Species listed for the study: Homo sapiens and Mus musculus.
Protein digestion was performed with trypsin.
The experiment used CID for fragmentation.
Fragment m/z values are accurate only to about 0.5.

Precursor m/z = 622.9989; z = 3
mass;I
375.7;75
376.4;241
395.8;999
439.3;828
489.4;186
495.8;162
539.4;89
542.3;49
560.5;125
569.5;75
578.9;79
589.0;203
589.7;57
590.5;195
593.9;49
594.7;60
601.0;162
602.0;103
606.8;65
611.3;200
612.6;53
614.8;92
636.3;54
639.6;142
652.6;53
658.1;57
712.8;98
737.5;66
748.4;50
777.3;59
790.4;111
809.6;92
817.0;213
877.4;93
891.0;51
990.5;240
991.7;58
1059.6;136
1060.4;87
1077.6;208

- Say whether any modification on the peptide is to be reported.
  Yes, report oxidation on M14 and a TMT 6/10/11-plex tag on K16.

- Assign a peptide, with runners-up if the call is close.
  VTNGAFTGEISPGM(ox)IK(tmt) (0.99)

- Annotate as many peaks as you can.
  * 376.4 = y1+
* 395.8 = y5++
* 439.3 = b9++
* 489.4 = y2+
* 495.8 = b10++ or y7++
* 539.4 = b11++
* 560.5 = y8++
* 578.9 = b12-H2O++
* 589.0 = y9++
* 590.5 = b6+
* 636.3 = y3+
* 639.6 = y10++
* 712.8 = y11++
* 737.5 = b15-H2O++
* 777.3 = y13++
* 790.4 = y5+
* 877.4 = y6+ or b9+
* 990.5 = b10+ or y7+
* 1059.6 = b11-H2O+
* 1060.4 = b11-H2O+ M+1
* 1077.6 = b11+

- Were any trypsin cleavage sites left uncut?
  Missed cleavages: none.

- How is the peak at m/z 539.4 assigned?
  m/z 539.4: b11++, the first 11 residues (VTNGAFTGEIS), charge 2+.